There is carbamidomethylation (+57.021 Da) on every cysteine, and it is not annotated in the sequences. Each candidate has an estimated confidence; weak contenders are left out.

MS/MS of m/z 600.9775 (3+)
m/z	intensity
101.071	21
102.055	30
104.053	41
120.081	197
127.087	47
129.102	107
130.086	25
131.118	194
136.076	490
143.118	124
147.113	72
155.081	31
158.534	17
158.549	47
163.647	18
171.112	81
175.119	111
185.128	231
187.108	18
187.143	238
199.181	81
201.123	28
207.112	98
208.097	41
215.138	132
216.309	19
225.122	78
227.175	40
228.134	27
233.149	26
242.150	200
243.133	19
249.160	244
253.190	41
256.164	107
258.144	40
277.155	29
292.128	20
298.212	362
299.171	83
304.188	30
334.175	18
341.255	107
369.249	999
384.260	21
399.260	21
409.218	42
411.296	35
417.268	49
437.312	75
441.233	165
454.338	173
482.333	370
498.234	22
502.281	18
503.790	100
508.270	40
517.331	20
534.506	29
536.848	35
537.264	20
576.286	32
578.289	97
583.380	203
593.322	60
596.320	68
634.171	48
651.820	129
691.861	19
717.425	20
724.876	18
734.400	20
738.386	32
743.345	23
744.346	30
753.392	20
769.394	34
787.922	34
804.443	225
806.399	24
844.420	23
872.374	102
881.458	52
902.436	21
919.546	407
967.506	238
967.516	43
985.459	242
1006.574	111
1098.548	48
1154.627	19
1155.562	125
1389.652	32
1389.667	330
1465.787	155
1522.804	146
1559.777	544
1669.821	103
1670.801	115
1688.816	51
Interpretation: LQGISFGMYSAEELKK - 0.99
Modifications: none; Molecular formula: C81H129N19O25S; Monoisotopic mass: 1799.9128 Da; Precursor mass error: -1.2 ppm; Explained intensity: 33%; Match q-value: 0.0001; Protein's organism: Homo sapiens; Precursor neutral mass: 1799.911 Da; Stretches of unproven order: S10-A11, E13-K15
Explained peaks:
147.113,y1
517.331,y4
804.443,y7
967.506,y8
1098.548,y9
578.289,y10(2+)
651.820,y11(2+)
1389.667,y12
1559.777,y14
844.420,y15(2+)
242.150,b2
299.171,b3
1155.562,b11
129.102,y1-H2O
130.086,y1-NH3
1669.821,y15-H2O
1670.801,y15-NH3
225.122,b2-NH3
258.144,internal GIS
292.128,internal SFG
101.071,imm(Q)
102.055,imm(E)
104.053,imm(M)
120.081,imm(F)
136.076,imm(Y)

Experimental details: The sample under study is from Homo sapiens. Sample conditions: strain: HCT116; material: cells; treatment: DSP crosslinking; extract: immunoprecipitation, on-bead tryptic digest. The protease here was trypsin. The measurements were made on Q Exactive Plus. These are deconvoluted peaks, so an ion of higher charge, the precursor included, can appear at its 1+ m/z.